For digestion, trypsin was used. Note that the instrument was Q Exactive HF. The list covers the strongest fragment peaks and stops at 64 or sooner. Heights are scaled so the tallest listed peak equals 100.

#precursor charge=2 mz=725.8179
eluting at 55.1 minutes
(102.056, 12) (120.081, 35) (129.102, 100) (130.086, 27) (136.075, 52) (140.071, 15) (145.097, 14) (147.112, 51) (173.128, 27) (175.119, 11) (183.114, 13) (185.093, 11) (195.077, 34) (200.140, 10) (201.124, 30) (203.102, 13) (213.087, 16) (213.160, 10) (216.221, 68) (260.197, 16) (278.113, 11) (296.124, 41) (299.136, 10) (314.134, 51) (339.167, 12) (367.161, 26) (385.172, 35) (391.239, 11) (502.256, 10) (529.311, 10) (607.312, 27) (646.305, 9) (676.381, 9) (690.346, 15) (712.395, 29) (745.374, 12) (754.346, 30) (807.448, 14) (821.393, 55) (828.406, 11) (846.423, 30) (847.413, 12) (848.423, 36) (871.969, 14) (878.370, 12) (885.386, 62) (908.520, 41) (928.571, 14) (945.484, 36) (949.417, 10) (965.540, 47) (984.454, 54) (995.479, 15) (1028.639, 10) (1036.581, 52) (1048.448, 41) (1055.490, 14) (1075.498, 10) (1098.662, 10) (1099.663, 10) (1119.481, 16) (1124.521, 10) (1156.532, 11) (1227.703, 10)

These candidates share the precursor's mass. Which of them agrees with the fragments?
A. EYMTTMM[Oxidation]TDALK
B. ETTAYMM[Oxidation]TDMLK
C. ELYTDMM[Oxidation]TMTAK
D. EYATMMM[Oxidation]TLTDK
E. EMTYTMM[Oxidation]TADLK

The peptide is ETTAYMM[Oxidation]TDMLK (B). Matched b and y ion counts: 2 for A, 8 for B, 1 for C, 1 for D and 2 for E.

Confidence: highly likely, 95%
Identified fragments: 129.102 y1-H2O; 885.386 y7; 821.393 y7-CH4SO; 984.454 y8-CH4SO; 136.075 immonium Y; 147.112 y1; 314.134 b3-H2O; 1048.448 y8; 385.172 b4-H2O; 754.346 y6; 607.312 y5; 130.086 y1-NH3; 1119.481 y9; 260.197 y2; 213.087 b2-H2O; 690.346 y6-CH4SO; 1055.490 y9-CH4SO; 203.102 a2; 102.056 a1; 1156.532 y10-CH4SO; 391.239 y3